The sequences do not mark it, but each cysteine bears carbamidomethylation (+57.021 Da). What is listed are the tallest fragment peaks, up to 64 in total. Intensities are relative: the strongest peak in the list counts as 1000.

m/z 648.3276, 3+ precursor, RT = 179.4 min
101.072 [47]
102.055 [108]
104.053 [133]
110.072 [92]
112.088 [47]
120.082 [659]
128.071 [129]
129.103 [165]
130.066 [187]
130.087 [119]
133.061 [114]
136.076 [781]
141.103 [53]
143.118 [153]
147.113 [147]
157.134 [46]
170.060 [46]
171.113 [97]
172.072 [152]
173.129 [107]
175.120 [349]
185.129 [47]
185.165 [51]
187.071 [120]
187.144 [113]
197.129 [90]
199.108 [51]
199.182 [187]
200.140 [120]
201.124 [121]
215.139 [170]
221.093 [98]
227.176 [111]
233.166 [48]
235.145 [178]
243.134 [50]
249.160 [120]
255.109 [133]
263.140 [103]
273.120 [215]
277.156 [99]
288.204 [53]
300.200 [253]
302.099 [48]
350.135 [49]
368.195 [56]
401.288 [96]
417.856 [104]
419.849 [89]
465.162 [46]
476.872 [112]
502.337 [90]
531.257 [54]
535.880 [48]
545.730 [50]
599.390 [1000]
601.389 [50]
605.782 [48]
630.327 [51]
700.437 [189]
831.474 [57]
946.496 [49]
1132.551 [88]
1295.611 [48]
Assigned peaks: 175.120 = y1 +R, 288.204 = y2 +L, 401.288 = y3 +L, 502.337 = y4 +T, 599.390 = y5 +P, 300.200 = y5 2+, 700.437 = y6 +T, 831.474 = y7 +M, 946.496 = y8 +D, 172.072 = b2 +GN, 273.120 = b3 +T, 255.109 = b3-H2O, 368.195 = b4-H2O, 531.257 = b5-H2O, 630.327 = b6-H2O, 171.113 = internal TP-CO, 187.071 = internal GE, 187.144 = internal TL-CO, 197.129 = internal TL-H2O, 199.108 = internal TP, 199.182 = internal LL-CO, 215.139 = internal TL, 221.093 = internal YG, 227.176 = internal LL, 235.145 = internal YV-CO, 249.160 = internal LY-CO, 263.140 = internal YV, 277.156 = internal LY, 302.099 = internal GED, 350.135 = internal YGE, 465.162 = internal YGED, 102.055 = E immonium, 104.053 = M immonium, 112.088 = R-NH3 immonium, 136.076 = Y immonium
Proposed sequence: GNTLYVYGEDMTPTLLR
Conf.: 0.99
Competing matches: none in contention
Modified residues: none
Formula: C86H135N21O28S
Precursor mass error: +5.3 ppm
Bonds covered: 10 of 16
Order not shown by the fragments: G1-N2, L4-E9

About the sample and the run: Sample species: Homo sapiens. Experimental condition: material: colorectal tissue, microdissected cells (FFPE); clinical group: cancer. The protease here was trypsin. Ions fragmented via HCD.